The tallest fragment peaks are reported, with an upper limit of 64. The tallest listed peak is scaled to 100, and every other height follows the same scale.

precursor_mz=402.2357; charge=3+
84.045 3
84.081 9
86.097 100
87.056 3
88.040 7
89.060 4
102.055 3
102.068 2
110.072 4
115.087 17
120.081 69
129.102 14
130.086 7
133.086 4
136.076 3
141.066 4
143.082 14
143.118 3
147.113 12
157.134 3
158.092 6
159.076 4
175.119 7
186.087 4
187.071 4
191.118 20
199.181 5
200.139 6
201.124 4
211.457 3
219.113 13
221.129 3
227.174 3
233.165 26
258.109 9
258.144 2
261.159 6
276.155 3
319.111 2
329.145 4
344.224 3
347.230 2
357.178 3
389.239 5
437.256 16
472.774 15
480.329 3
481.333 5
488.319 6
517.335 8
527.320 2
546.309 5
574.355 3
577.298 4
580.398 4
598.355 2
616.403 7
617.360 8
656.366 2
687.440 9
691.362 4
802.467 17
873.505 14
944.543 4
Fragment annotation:
147.11	y1 +K
276.16	y2 +E
389.24	y3 +L
517.34	y4 +K
616.40	y5 +V
687.44	y6 +A
344.22	y6^2
802.47	y7 +D
873.51	y8 +A
437.26	y8^2
944.54	y9 +A
472.77	y9^2
546.31	y10^2 +F
261.16	b2 +LF
129.10	y1-H2O
130.09	y1-NH3
258.14	y2-H2O
233.17	a2
115.09	int AA-CO
143.08	int AA
159.08	int AD-CO
187.07	int AD
191.12	int FA-CO
219.11	int FA
258.11	int AAD
329.15	int AADA
357.18	int ADAV
84.05	immonium E-H2O
84.08	immonium K-NH3
86.10	immonium L/I
88.04	immonium D
102.06	immonium E
120.08	immonium F
Best match: LFAADAVKLEK
Certainty: confident, 99%
PTMs: none
Formula: C56H93N13O16
Calculated monoisotopic mass: 1203.6863 Da
Cleavages seen: 10 of 10
Species: Cupriavidus necator
Residues the ladder does not order: none

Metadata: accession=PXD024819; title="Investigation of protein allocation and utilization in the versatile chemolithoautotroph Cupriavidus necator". The sample was prepared from Cupriavidus necator H16. Experimental condition: strain: H16 (DSM 428); genome: GCA_000009285.2; material: whole cells; setting: chemostat steady state; medium: minimal medium, ammonium limitation (fructose carbon source); dilution rate: 0.25 per hour. The protease used was trypsin. How were the spectra acquired? On Q Exactive HF, using HCD.